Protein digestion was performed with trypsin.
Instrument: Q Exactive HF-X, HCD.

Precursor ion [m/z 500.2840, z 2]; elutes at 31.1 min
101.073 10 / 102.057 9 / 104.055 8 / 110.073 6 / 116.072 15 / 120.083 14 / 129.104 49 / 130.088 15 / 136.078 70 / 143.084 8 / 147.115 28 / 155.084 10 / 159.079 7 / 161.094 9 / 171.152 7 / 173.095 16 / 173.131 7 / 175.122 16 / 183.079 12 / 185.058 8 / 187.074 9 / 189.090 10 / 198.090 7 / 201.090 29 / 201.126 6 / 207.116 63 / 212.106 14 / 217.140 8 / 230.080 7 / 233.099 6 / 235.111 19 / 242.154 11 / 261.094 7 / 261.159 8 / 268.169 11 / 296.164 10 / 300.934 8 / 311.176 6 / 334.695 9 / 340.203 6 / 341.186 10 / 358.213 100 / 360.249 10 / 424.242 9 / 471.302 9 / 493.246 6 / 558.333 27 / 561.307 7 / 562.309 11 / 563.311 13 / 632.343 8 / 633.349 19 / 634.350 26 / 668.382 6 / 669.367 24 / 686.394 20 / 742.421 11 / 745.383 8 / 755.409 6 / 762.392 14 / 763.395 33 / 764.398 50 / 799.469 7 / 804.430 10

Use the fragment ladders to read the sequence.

The precursor ion (m/z 500.2840, charge 2+) has a neutral mass of 998.553 Da.

y series read C-terminus first; origin at water plus a proton (19.018):
y1 147.115: +128.097 = K
y2 261.159: +114.044 = N
y3 358.213: +97.054 = P
y4 471.302: +113.089 = L/I
y5 558.333: +87.031 = S
y6 686.394: +128.061 = Q
Mass difference, last y ion to MH+: 313.17 = a gap, not read here

Putting the steps together: {313.17}QSLPNK. This is not a full sequence. Mass does not tell L from I, so L stands for either.

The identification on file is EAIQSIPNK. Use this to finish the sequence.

Gap 313.17 -> EAI (313.164)
Calculated mass 998.540 Da; observed 998.553 Da.

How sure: confident, 99%
Labelled peaks:
* 147.115 = y(1)
* 261.159 = y(2)
* 358.213 = y(3)
* 471.302 = y(4)
* 558.333 = y(5)
* 686.394 = y(6)
* 201.090 = b(2)
* 129.104 = y(1)-H2O
* 130.088 = y(1)-NH3
* 340.203 = y(3)-H2O
* 341.186 = y(3)-NH3
* 668.382 = y(6)-H2O
* 669.367 = y(6)-NH3
* 334.695 = y(6)-H2O^2
* 183.079 = b(2)-H2O
* 296.164 = b(3)-H2O
* 102.057 = a(1)
* 173.095 = a(2)
* 101.073 = imm. Q